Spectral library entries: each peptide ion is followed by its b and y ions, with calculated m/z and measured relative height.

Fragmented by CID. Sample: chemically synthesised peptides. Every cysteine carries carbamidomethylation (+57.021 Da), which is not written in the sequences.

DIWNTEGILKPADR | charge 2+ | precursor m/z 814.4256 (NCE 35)
229.118 1 b2
290.146 1 y2
361.183 1 y3
415.198 2 b3
435.264 2 y8 2+
458.236 100 y4
529.241 3 b4
550.309 4 y10 2+
586.331 33 y5
607.330 14 y11 2+
630.288 7 b5
634.338 1 b11 2+
699.415 40 y6
700.370 65 y12 2+
727.370 1 b13 2+
756.912 37 y13 2+
759.331 6 b6
816.352 1 b7
869.520 45 y8
929.436 17 b8
998.563 19 y9
1042.520 14 b9
1099.611 18 y10
1170.615 1 b10
1213.654 10 y11
1267.668 1 b11
1338.705 1 b12
1399.733 3 y12
1453.732 18 b13

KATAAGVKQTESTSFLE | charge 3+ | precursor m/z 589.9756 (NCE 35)
200.139 1 b2
222.134 1 b5 2+
261.145 4 y2
300.179 1 b7 2+
301.187 1 b3
364.227 1 b8 2+
372.224 1 b4
408.213 1 y3
428.256 1 b9 2+
443.261 1 b5
478.780 1 b10 2+
495.245 2 y4
500.283 1 b6
543.301 5 b11 2+
585.288 1 y10 2+
596.293 1 y5
599.351 1 b7
637.341 4 b13 2+
663.333 1 y12 2+
680.857 5 b14 2+
683.325 2 y6
727.446 1 b8
734.370 1 y14 2+
754.391 45 b15 2+
784.894 1 y15 2+
810.933 100 b16 2+
812.367 16 y7
820.412 9 y16 2+
855.505 1 b9
913.415 1 y8
956.552 1 b10
1041.474 1 y9
1085.595 1 b11
1169.568 1 y10
1172.627 1 b12
1360.707 1 b14

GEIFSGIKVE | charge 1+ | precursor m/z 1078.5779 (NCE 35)
375.224 9 y3
447.224 1 b4
488.308 3 y4
534.256 1 b5
545.329 5 y5
591.277 9 b6
632.361 9 y6
704.361 18 b7
779.430 7 y7
832.456 7 b8
892.514 11 y8
931.525 100 b9
1021.556 1 y9

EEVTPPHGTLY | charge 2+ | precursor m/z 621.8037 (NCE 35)
182.081 2 y1
259.092 4 b2
295.165 1 y2
344.177 1 y6 2+
358.161 3 b3
392.703 5 y7 2+
396.213 1 y3
424.201 2 b8 2+
443.227 9 y8 2+
453.234 1 y4
459.209 7 b4
474.725 1 b9 2+
492.761 3 y9 2+
531.267 8 b10 2+
556.261 1 b5
557.282 1 y10 2+
590.293 1 y5
653.314 1 b6
687.346 2 y6
784.399 100 y7
790.373 1 b7
847.394 1 b8
885.446 17 y8
948.442 1 b9
984.515 7 y9
1061.526 4 b10
1113.557 1 y10

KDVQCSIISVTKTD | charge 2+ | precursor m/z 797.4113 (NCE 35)
235.092 2 y2
244.129 4 b2
343.198 10 b3
363.187 17 y3
382.213 1 y7 2+
416.205 8 b7 2+
438.755 3 y8 2+
464.235 45 y4
471.256 9 b4
482.271 14 y9 2+
516.263 5 b9 2+
562.287 9 y10 2+
563.304 14 y5
565.797 5 b10 2+
616.321 38 b11 2+
626.316 5 y11 2+
631.287 9 b5
650.336 74 y6
680.369 10 b12 2+
718.319 11 b6
733.364 31 y13 2+
763.420 46 y7
831.403 37 b7
876.504 10 y8
944.487 84 b8
963.536 19 y9
1031.519 50 b9
1123.566 24 y10
1130.587 100 b10
1231.635 86 b11
1251.625 11 y11
1350.693 31 y12
1359.730 16 b12
1460.778 2 b13
1465.720 30 y13

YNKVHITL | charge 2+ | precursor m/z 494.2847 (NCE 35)
233.150 38 y2
242.150 1 y4 2+
278.114 16 b2
321.672 1 b5 2+
346.234 6 y3
355.732 17 y6 2+
378.214 10 b6 2+
406.208 29 b3
412.753 9 y7 2+
428.737 100 b7 2+
483.293 16 y4
505.277 10 b4
582.361 11 y5
642.336 22 b5
710.456 85 y6
755.420 44 b6
824.499 6 y7
856.468 3 b7

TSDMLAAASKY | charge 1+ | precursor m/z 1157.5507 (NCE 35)
397.208 12 y3
435.154 5 b4
468.245 33 y4
539.282 71 y5
548.238 22 b5
610.320 63 y6
619.276 33 b6
690.313 67 b7
723.404 28 y7
761.350 100 b8
848.382 67 b9
854.444 83 y8
969.471 20 y9
976.477 42 b10
1056.503 4 y10

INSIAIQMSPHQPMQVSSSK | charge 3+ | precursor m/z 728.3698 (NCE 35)
228.134 5 b2
234.145 1 y2
254.142 1 y5 2+
315.166 4 b3
318.172 1 y6 2+
321.177 1 y3
408.209 1 y4
428.250 2 b4
432.218 1 y8 2+
496.247 1 y9 2+
499.287 3 b5
507.277 1 y5
564.777 11 y10 2+
612.372 3 b6
613.303 30 y11 2+
635.336 1 y6
656.819 27 y12 2+
660.840 1 b12 2+
709.366 1 b13 2+
722.340 2 y13 2+
740.430 1 b7
766.376 1 y7
786.369 26 y14 2+
838.916 1 b15 2+
842.911 40 y15 2+
863.429 6 y8
871.471 6 b8
878.429 100 y16 2+
888.450 1 b16 2+
931.966 1 b17 2+
934.971 29 y17 2+
958.503 3 b9
975.482 1 b18 2+
978.487 89 y18 2+
991.488 2 y9
1018.998 2 b19 2+
1035.509 13 y19 2+
1128.547 1 y10
1192.614 1 b11
1225.599 1 y11
1312.631 1 y12
1443.672 1 y13
1571.730 1 y14